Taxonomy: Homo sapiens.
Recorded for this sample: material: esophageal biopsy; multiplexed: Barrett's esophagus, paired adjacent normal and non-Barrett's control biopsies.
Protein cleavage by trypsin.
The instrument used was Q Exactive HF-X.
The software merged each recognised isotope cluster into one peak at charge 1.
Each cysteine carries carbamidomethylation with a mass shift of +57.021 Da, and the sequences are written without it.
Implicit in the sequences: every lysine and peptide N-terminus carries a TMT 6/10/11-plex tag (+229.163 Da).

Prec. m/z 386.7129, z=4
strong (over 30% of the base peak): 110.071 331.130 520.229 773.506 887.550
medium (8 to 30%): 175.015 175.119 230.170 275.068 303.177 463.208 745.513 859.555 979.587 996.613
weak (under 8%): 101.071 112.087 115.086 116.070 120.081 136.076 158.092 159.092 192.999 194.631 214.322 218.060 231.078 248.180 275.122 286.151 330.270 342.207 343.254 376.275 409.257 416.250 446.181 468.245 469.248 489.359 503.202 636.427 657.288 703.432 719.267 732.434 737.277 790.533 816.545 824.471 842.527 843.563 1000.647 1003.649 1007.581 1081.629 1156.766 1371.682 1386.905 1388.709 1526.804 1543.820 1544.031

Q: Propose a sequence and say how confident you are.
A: WKNHGCQR (99%)

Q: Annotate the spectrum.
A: 110.071: immonium H, 887.550: b3+, 520.229: y4+, 773.506: b2+, 230.170: cleaved tag, 859.555: a3+, 175.119: y1+, 463.208: y3+, 745.513: a2+, 303.177: y2+, 1007.581: b4-NH3+, 657.288: y5+, 286.151: y2-NH3+, 158.092: y1-NH3+, 416.250: b1+, 112.087: immonium R-NH3, 101.071: immonium Q, 159.092: immonium W, 218.060: internal-GC, 342.207: b4+++, 1081.629: b5+, 503.202: y4-NH3+, 446.181: y3-NH3+